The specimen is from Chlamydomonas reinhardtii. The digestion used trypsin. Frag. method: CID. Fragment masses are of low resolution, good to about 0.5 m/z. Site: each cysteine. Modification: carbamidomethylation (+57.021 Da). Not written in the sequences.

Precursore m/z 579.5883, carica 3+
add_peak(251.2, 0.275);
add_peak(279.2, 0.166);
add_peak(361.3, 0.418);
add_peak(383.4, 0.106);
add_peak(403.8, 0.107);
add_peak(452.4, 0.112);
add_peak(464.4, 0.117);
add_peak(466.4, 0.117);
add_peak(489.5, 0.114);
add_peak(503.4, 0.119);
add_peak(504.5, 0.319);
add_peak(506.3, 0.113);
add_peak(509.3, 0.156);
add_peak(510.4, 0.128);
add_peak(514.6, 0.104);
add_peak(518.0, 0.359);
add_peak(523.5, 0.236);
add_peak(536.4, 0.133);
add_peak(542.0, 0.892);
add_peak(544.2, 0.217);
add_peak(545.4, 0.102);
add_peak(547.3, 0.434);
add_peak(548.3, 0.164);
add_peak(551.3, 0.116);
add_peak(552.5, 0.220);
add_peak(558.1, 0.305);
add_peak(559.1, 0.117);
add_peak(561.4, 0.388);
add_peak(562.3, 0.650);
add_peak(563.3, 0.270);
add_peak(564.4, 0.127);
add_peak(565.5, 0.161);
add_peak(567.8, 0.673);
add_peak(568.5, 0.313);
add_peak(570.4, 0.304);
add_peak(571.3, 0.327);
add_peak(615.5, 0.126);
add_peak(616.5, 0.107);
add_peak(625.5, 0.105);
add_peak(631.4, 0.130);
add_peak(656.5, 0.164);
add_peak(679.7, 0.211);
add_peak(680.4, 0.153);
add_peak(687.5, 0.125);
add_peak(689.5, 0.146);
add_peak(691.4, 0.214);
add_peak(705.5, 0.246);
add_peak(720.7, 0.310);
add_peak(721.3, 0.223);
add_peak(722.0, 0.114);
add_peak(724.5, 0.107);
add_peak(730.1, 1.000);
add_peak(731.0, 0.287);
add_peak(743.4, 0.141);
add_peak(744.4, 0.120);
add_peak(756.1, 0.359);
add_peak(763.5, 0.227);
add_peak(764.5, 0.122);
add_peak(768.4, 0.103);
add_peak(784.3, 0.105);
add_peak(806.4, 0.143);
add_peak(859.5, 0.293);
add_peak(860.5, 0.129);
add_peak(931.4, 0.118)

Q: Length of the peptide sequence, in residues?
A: The peptide has 14 residues.

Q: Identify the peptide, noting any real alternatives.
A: DYFKETFDGSWADR (prob. 99%)

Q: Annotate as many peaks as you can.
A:
361.3 y3 +ADR
547.3 y4 +W
691.4 y6 +GS
806.4 y7 +D
403.8 y7(2+)
656.5 y11(2+)
730.1 y12(2+) +F
279.2 b2 +DY
784.3 b6
931.4 b7 +F
466.4 b7(2+)
552.5 b9(2+) +DG
724.5 b12(2+) +SWA
548.3 y4 13C

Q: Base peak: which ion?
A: At m/z 730.1: y12(2+), corresponding to the last 12 residues (FKETFDGSWADR), charge 2+.

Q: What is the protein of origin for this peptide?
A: Calreticulin (Q9STD3), residues 20 to 33.

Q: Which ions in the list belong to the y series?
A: y3, y4, y6, y7, y11 and y12.

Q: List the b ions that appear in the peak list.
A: b2, b6, b7, b9 and b12.